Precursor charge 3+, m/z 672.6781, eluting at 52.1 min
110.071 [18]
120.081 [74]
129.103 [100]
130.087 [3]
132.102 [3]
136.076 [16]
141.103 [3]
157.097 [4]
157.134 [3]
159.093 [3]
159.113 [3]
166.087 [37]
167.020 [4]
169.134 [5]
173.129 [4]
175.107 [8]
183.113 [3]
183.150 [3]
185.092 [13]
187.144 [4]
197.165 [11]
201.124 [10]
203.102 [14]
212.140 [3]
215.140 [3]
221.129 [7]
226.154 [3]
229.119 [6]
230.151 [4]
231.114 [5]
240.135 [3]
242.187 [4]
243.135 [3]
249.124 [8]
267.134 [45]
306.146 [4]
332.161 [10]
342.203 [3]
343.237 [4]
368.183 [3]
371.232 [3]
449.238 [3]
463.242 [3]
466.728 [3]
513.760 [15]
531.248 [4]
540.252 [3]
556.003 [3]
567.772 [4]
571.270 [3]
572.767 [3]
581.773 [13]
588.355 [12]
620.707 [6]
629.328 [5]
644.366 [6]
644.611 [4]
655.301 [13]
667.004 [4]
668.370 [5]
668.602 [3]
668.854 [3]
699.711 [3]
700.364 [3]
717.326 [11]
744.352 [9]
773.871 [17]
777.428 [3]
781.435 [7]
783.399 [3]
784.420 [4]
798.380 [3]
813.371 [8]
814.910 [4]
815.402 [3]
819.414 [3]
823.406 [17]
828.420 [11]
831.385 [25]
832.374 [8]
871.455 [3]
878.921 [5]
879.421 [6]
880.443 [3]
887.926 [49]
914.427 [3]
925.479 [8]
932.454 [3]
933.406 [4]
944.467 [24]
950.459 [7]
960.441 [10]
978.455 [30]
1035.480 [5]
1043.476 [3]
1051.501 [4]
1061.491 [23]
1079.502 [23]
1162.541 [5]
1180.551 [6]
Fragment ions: 166.09 [y1], 449.24 [y7^2+], 513.76 [y8^2+], 571.27 [y9^2+], 717.33 [y11^2+], 773.87 [y12^2+], 823.41 [y13^2+], 887.93 [y14^2+], 944.47 [y15^2+], 242.19 [b2], 371.23 [b3], 880.44 [y7-NH3], 878.92 [y14-H2O^2+], 343.24 [a3], 667.00 [prec-NH3^3+], 342.20 [internal-IEV], 120.08 [F immonium], 136.08 [Y immonium], 879.42 [y14-H2O^2+ 13C]
Proposed peptide: KIEVLYEDEGFRSRQF (almost certain)
Mods: none
Chemical formula: C91H138N24O28
Share of listed intensity explained: 32%
Backbone bonds with an ion: 9 of 15
Source protein: 26S proteasome non-ATPase regulatory subunit 1 (PSMD1, Q99460)
Precursor neutral mass: 2015.012 Da

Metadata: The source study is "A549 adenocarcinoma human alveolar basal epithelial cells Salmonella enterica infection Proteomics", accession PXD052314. Organisms in this study: Escherichia coli and Homo sapiens. Recorded for this sample: strain: A549; material: cells. Enzyme: none (no digestion step). The measurements used Orbitrap Exploris 480 as the mass spectrometer and HCD for fragmentation.